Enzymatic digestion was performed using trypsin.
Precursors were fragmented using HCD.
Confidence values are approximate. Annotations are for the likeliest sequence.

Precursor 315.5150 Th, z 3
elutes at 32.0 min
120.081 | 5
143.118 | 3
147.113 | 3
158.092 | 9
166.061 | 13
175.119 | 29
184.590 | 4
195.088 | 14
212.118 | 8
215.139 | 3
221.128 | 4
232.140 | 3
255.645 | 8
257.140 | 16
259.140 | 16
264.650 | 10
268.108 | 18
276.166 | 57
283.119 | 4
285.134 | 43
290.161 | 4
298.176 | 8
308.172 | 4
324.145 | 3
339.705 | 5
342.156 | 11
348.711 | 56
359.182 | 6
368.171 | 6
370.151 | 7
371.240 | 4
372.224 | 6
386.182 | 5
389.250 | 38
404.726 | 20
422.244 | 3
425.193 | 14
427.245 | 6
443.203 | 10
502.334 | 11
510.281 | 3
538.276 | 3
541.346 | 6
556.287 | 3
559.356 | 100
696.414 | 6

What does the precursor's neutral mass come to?
943.523 Da, calculated as (m/z − 1.00728) × 3.

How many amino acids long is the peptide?
Residue count: 8.

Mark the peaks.
120.081 (immonium F), 158.092 (y1-NH3), 175.119 (y1), 184.590 (b3-H2O^2), 195.088 (int HG), 215.139 (int LT), 221.128 (a2), 257.140 (int FH-CO), 259.140 (y2-NH3), 276.166 (y2), 285.134 (int FH), 308.172 (int HGL), 339.705 (y6-H2O^2), 342.156 (int FHG), 348.711 (y6^2), 368.171 (b3-H2O), 371.240 (y3-H2O), 372.224 (y3-NH3), 386.182 (b3), 389.250 (y3), 422.244 (y7^2), 425.193 (b4-H2O), 443.203 (b4), 502.334 (y4), 538.276 (b5-H2O), 541.346 (y5-H2O), 556.287 (b5), 559.356 (y5), 696.414 (y6)

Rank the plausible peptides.
TFHGLLTR [very high]

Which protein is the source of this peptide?
Carabin (TBC1D10C, Q8IV04), residues 415 to 422.

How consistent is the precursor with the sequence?
The error is -0.8 ppm relative to the theoretical m/z of 315.5153.

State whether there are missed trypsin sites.
No, none.

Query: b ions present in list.
b3, b4 and b5.